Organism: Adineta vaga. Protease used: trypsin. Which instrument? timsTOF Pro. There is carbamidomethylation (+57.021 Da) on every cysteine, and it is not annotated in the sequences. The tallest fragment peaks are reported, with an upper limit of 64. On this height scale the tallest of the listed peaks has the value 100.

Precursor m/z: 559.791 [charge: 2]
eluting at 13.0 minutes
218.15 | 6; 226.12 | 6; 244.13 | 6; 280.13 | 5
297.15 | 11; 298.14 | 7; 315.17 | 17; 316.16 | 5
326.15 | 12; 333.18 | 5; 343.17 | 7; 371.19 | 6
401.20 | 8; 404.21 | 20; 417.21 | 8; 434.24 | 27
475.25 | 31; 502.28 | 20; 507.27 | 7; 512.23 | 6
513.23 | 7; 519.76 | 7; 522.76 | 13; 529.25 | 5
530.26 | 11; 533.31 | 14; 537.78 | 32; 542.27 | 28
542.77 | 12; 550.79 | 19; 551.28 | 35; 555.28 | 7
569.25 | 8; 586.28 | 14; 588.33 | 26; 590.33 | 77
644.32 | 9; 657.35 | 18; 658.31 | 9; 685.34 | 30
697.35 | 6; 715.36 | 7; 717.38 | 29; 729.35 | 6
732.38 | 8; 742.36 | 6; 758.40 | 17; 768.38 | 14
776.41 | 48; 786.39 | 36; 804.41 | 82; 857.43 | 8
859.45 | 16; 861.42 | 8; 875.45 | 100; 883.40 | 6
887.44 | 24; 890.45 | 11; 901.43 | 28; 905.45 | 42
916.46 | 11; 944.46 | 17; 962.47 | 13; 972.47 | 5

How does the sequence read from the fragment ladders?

A precursor at m/z 559.791 with charge 2+ means a neutral mass of 1117.567 Da.

y series, C-terminal residue first, counted from water plus a proton (19.018):
y? 434.24: +415.22 = an open gap
y? 533.31: +99.07 = V
y? 590.33: +57.02 = G
y? 776.41: +186.08 = W
y? 905.45: +129.04 = E
MH+ exceeds the last y ion by 213.12, corresponding to a gap (could be G + R, or N + V, in either order)

For the b series, read from the N-terminus and start from a proton (1.007):
b? 343.17: +342.16 = a gap (could be R + W, in either order)
b? 529.25: +186.08 = W
b? 586.28: +57.03 = G
b? 685.34: +99.06 = V
b? 786.39: +101.05 = T
b? 887.44: +101.05 = T
b? 944.46: +57.02 = G
Delta (MH+ - H2O - last b): 156.10 = R

What the steps support is <213.12>EWGVTTGR; they leave the rest open.

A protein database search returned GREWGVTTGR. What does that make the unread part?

213.12 = GR (calculated 213.123)
Peptide mass: 1117.563 Da (calculated).

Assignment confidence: confident
Fragment matches:
* 434.24 = y4
* 533.31 = y5 +V
* 590.33 = y6 +G
* 776.41 = y7 +W
* 905.45 = y8 +E
* 343.17 = b3 +GRE
* 529.25 = b4 +W
* 586.28 = b5 +G
* 685.34 = b6 +V
* 786.39 = b7 +T
* 887.44 = b8 +T
* 944.46 = b9 +G
* 316.16 = y3-NH3
* 417.21 = y4-NH3
* 758.40 = y7-H2O
* 522.76 = y9-NH3²⁺
* 326.15 = b3-NH3
* 512.23 = b4-NH3
* 569.25 = b5-NH3
* 768.38 = b7-H2O
* 657.35 = a6
* 859.45 = a8
* 550.79 = precursor-H2O²⁺
* 551.28 = precursor-NH3²⁺